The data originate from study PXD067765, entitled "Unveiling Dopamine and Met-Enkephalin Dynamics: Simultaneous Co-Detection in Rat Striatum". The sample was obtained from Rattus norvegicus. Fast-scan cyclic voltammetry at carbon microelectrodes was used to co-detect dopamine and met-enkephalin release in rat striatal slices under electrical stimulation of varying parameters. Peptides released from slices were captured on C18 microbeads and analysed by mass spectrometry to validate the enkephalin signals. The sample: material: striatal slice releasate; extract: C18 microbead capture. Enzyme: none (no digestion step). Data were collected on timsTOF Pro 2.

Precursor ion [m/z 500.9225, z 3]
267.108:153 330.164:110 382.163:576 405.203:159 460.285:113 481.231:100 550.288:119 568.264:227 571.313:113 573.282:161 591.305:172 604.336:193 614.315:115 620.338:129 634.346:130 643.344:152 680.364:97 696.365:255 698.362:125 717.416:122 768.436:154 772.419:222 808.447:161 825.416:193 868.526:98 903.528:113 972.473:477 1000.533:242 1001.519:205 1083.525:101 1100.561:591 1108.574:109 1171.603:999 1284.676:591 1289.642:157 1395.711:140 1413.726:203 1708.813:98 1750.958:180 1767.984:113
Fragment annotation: y3+ at 382.163; y4+ at 481.231; y5+ at 568.264; y6+ at 696.365; y7+ at 825.416; y8+ at 972.473; y9+ at 1100.561; y10+ at 1171.603; y11+ at 1284.676; y12+ at 1413.726; b3+ at 330.164; y2-H2O+ at 267.108; y9-NH3+ at 1083.525; y11-NH3++ at 634.346; y12-H2O+ at 1395.711; y12-H2O++ at 698.362; int. IAKF at 460.285
Peptide call: SEIAKFEKSVPEH
Probability: 0.99
Mods: none
Molecular formula: C67H105N17O22
Calculated mass: 1499.7620 Da
Precursor mass error: -10.9 ppm
Explained intensity: 60%
Backbone bonds with an ion: 10 of 12
From protein: Reticulon-4 (Rtn4, Q9JK11)
Protein positions: 696-708